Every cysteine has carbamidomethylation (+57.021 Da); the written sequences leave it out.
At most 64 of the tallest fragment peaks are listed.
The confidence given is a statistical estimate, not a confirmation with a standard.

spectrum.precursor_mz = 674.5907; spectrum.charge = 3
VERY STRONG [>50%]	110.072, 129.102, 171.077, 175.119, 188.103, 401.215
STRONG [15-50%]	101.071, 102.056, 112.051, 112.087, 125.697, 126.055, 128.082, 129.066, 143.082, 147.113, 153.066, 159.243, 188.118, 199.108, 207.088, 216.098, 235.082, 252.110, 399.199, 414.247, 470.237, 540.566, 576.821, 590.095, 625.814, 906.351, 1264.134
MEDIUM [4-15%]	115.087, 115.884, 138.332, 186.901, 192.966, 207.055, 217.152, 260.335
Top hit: not identified
Neutral mass: 2020.750 Da

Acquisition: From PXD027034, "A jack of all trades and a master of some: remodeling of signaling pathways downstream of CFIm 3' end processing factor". The sample under study is from Homo sapiens. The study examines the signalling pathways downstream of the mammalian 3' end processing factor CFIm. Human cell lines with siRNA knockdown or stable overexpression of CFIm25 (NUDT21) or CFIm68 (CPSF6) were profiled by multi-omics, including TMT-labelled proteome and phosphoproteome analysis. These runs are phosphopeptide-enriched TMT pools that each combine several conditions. The spectra were recorded on Q Exactive HF.